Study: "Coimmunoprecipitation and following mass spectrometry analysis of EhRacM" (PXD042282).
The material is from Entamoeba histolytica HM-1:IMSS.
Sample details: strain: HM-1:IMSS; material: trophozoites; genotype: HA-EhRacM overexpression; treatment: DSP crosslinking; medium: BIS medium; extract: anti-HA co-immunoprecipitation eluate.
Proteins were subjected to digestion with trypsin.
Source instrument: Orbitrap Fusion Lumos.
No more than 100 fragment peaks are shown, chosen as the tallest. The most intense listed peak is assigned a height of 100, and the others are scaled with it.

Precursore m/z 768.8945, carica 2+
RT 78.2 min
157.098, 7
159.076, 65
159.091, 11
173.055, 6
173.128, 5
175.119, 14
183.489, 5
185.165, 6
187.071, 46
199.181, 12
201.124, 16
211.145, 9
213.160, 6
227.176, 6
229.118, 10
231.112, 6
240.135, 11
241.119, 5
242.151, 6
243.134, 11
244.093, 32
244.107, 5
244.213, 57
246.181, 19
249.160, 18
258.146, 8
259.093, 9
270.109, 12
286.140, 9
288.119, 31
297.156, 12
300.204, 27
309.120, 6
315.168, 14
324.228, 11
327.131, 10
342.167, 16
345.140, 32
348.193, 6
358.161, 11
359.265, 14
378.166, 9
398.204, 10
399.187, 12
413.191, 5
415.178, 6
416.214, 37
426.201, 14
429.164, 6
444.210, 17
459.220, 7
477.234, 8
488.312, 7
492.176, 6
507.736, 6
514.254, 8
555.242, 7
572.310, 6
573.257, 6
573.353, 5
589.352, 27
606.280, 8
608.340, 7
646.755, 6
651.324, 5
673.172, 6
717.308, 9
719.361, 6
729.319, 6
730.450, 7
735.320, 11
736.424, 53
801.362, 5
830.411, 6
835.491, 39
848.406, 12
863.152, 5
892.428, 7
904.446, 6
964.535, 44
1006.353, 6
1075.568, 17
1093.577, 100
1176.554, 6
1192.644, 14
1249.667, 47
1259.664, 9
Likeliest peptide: TGEGVEEVFTEIVK (secure, 99%)
Chemical formula: C68H109N15O25
Error: +1.7 ppm
Explained intensity: 63%
Bonds covered: 11 of 13
Protein match: Rab family GTPase (EHI_122730, A0A8U0WNZ1)
Location: 157-170
Taxon: Entamoeba histolytica
Residues the ladder does not order: T1-G2, V13-K14
Fragment matches: 246.181 is y2 | 359.265 is y3 | 488.312 is y4 | 589.352 is y5 | 736.424 is y6 | 835.491 is y7 | 964.535 is y8 | 1093.577 is y9 | 1192.644 is y10 | 1249.667 is y11 | 159.076 is b2 | 288.119 is b3 | 345.140 is b4 | 444.210 is b5 | 573.257 is b6 | 801.362 is b8 | 1075.568 is y9-H2O | 270.109 is b3-H2O | 327.131 is b4-H2O | 426.201 is b5-H2O | 555.242 is b6-H2O | 416.214 is a5 | 157.098 is int GV | 185.165 is int IV-CO | 187.071 is int GE | 201.124 is int VE-CO | 213.160 is int IV | 229.118 is int VE | 243.134 is int EI | 244.093 is int GEG | 259.093 is int EE | 286.140 is int EGV | 348.193 is int VFT | 358.161 is int VEE | 378.166 is int FTE | 477.234 is int EVFT